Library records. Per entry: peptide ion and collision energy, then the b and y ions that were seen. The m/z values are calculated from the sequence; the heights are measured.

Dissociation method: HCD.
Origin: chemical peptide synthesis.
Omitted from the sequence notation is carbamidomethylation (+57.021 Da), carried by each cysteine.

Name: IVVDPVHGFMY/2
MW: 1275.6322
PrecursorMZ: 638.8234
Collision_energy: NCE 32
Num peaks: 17
182.081 40 y1
213.160 100 b2
312.228 5 b3
313.122 8 y2
409.232 1 b8^2+
425.699 5 y7^2+
427.255 4 b4
548.286 13 b10^2+
654.270 32 y5
760.435 1 b7
817.457 2 b8
850.392 44 y7
964.525 8 b9
965.419 20 y8
1064.487 50 y9
1095.566 6 b10
1163.555 8 y10

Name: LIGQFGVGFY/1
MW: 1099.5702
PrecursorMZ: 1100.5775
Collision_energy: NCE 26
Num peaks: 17
182.081 3 y1
227.175 8 b2
284.197 2 b3
329.150 6 y2
386.171 9 y3
412.255 22 b4
485.239 10 y4
542.261 14 y5
559.324 41 b5
616.345 28 b6
689.329 79 y6
715.414 100 b7
772.435 36 b8
817.388 8 y7
874.409 37 y8
919.504 50 b9
987.493 5 y9

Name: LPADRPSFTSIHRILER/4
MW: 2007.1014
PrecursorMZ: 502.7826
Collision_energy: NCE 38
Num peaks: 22
175.119 30 y1
211.144 4 b2
304.162 1 y2
343.719 2 y5^2+
412.248 5 y6^2+
417.246 4 y3
468.791 2 y7^2+
485.940 2 y12^3+
512.307 6 y8^2+
530.330 9 y4
537.974 24 y13^3+
562.830 8 y9^2+
576.316 14 y14^3+
599.995 100 y15^3+
632.346 69 y16^3+
636.365 3 y10^2+
650.362 1 b6
679.881 5 y11^2+
728.407 30 y12^2+
796.439 1 b14^2+
806.458 8 y13^2+
1072.542 2 b10

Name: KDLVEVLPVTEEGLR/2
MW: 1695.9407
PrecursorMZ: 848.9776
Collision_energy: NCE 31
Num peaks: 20
175.119 7 y1
244.129 13 b2
345.224 5 y3
357.213 12 b3
450.743 1 y8^2+
456.282 15 b4
474.267 3 y4
585.324 13 b5
684.393 19 b6
704.357 4 y6
797.477 25 b7
803.426 2 y7
900.479 100 y8
1013.563 42 y9
1112.631 27 y10
1241.674 38 y11
1340.742 12 y12
1352.731 1 b12
1453.826 6 y13
1568.853 7 y14

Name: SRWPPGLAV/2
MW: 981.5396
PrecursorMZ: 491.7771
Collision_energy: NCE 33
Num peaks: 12
118.086 45 y1
189.123 56 y2
244.140 10 b2
341.177 5 b6^2+
397.719 17 b7^2+
430.220 10 b3
433.238 5 b8^2+
456.282 6 y5
553.334 6 y6
681.347 71 b6
794.431 100 b7
865.468 38 b8

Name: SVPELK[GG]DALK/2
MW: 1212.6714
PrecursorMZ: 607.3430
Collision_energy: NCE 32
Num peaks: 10
147.113 7 y1
187.108 5 b2
260.197 1 y2
331.234 4 y3
446.261 3 y4
514.293 100 y8^2+
688.399 6 y5
801.483 15 y6
930.525 10 y7
1027.578 26 y8

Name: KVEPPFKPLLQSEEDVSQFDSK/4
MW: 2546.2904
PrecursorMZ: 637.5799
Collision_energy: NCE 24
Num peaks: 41
147.113 3 y1
228.171 2 b2
234.145 13 y2
312.653 2 y5^2+
349.172 8 y3
356.169 11 y6^2+
357.213 21 b3
405.703 6 y7^2+
413.745 3 b7^2+
426.592 5 b11^3+
454.266 3 b4
455.603 3 b12^3+
463.217 2 y8^2+
496.240 23 y4
498.617 2 b13^3+
518.813 11 b9^2+
527.738 2 y9^2+
575.355 21 b10^2+
579.973 2 b15^3+
624.299 21 y5
635.775 2 y11^2+
639.384 31 b11^2+
642.007 7 b17^3+
682.900 15 b12^2+
698.387 10 b6
711.331 98 y6
747.422 23 b13^2+
774.050 1 y20^3+
810.399 16 y7
811.943 14 b14^2+
826.482 2 b7
869.457 100 b15^2+
918.991 19 b16^2+
923.535 2 b8
925.426 24 y8
962.507 3 b17^2+
1026.536 2 b18^2+
1054.469 20 y9
1149.703 1 b10
1183.511 2 y10
1270.543 4 y11

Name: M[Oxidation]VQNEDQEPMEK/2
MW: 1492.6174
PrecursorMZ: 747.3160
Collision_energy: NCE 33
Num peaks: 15
147.113 13 y1
247.111 28 b2
276.155 14 y2
375.170 20 b3
407.196 6 y3
489.213 4 b4
504.249 100 y4
618.255 5 b5
633.291 7 y5
761.350 11 y6
876.377 17 y7
990.383 3 b8
1005.419 12 y8
1119.462 33 y9
1247.521 19 y10

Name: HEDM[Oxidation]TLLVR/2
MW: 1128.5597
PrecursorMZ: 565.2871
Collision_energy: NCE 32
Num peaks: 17
175.119 39 y1
267.109 100 b2
274.187 7 y2
372.155 1 b6^2+
382.136 19 b3
387.271 11 y3
478.231 1 b8^2+
500.355 16 y4
529.171 4 b4
601.403 16 y5
630.219 4 b5
743.303 7 b6
748.439 16 y6
856.387 8 b7
863.466 53 y7
955.455 4 b8
992.508 55 y8

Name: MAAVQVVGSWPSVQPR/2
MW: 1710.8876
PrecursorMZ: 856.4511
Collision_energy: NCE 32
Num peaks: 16
175.119 10 y1
203.085 18 b2
272.172 22 y2
274.122 64 b3
373.190 19 b4
400.230 15 y3
501.249 16 b5
600.317 15 b6
683.383 52 y6
699.386 10 b7
869.463 23 y7
956.495 25 y8
1013.516 93 y9
1112.585 100 y10
1211.653 48 y11
1339.712 38 y12

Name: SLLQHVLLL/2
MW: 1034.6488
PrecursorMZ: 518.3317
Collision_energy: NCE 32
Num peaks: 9
132.102 39 y1
201.123 33 b2
245.186 48 y2
339.700 7 b6^2+
579.325 41 b5
678.393 80 b6
791.477 100 b7
835.540 17 y7
904.561 19 b8

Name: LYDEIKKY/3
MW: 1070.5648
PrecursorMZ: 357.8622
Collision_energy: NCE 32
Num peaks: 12
182.081 33 y1
276.181 8 y4^2+
310.176 100 y2
340.703 6 y5^2+
392.182 3 b3
398.216 28 y6^2+
438.271 64 y3
479.748 16 y7^2+
521.224 4 b4
551.355 27 y4
680.398 23 y5
795.425 58 y6

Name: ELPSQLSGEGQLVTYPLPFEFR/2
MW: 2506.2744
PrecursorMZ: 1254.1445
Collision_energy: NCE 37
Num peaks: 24
175.119 20 y1
243.134 8 b2
322.187 49 y2
340.187 2 b3
451.230 6 y3
555.277 7 b5
598.298 3 y4
668.361 3 b6
695.351 69 y5
808.435 8 y6
812.415 2 b8
905.488 100 y7
941.457 2 b9
998.479 4 b10
1068.551 36 y8
1169.599 52 y9
1268.667 33 y10
1381.751 21 y11
1509.810 5 y12
1566.832 21 y13
1695.874 4 y14
1752.896 12 y15
1839.928 13 y16
1953.012 6 y17